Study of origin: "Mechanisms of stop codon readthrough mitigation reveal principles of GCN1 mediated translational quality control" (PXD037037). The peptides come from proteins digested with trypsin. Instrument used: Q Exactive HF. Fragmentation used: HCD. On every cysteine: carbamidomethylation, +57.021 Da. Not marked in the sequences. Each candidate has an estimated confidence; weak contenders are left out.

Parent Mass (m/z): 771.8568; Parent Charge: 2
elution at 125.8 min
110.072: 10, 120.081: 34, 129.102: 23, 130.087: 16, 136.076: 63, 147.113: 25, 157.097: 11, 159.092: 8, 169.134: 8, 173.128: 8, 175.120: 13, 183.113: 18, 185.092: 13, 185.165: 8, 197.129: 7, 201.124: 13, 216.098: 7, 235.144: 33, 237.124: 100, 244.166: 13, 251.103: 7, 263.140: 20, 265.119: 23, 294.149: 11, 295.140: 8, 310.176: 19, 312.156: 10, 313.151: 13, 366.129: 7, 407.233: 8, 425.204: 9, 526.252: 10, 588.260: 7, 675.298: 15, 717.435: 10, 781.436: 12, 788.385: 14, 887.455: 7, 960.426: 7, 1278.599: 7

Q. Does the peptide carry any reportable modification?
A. The answer is no.

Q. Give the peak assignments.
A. y1 +K = 147.11 | y2 +Y = 310.18 | y3 +D = 425.20 | y5 +SY = 675.30 | y6 +L = 788.39 | y7 +V = 887.46 | y10 +EDF = 1278.60 | b2 +TY = 265.12 | y1-H2O = 129.10 | y1-NH3 = 130.09 | a2 = 237.12 | LS-CO internal = 173.13 | LS-H2O internal = 183.11 | LS internal = 201.12 | SY internal = 251.10 | SYD internal = 366.13 | Imm-F = 120.08 | Imm-Y = 136.08

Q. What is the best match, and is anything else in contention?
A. TYEDFVLSYDYK
Assignment confidence: 99%

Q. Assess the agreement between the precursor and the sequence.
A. theoretical_mz=771.8536; error=+4.2 ppm.

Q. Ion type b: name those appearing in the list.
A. b2.

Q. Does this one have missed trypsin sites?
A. Missed sites: 0.

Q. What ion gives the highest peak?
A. That peak, m/z 237.124, is a2: the first 2 residues (TY), charge 1+, minus CO.